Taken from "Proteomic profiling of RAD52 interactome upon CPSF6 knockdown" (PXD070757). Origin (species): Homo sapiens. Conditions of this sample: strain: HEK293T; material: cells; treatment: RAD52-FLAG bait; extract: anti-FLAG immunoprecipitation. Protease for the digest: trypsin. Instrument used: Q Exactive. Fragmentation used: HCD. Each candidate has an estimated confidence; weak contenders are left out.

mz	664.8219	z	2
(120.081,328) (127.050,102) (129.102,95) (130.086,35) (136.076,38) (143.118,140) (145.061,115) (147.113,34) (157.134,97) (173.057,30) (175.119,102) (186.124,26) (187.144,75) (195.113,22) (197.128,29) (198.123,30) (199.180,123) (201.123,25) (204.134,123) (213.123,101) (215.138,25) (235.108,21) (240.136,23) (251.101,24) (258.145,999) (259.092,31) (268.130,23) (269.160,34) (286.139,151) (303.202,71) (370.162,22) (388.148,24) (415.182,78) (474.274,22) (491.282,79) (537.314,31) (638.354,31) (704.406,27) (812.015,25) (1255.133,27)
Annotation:
- 258.145: a2
- 120.081: imm(F)
- 286.139: b2
- 204.134: y2
- 145.061: a1
- 129.102: y1-18
- 491.282: y5
- 415.182: b3
- 303.202: y3
- 130.086: y1-17
- 147.113: y1
- 259.092: internal EE
- 638.354: y6
- 173.057: b1
- 186.124: y2-18
- 201.123: internal TV
- 268.130: b2-18
- 235.108: internal FS
Rank 1: [Carbamidomethyl]-DLEEFFSTVGK (highly likely)
Mods: carbamidomethylation on the N-terminus
Elemental formula: C60H89N13O21
Monoisotopic mass: 1327.6296 Da
Error: -0.3 ppm
Intensity explained: 67%
Bond coverage: 8 of 10
Protein match: RNA-binding protein 39 (RBM39, Q14498)
Residues: 168-178
Taxon: Homo sapiens
Observed mass: 1327.629 Da
Stretches of unproven order: E4-F5, S7-T8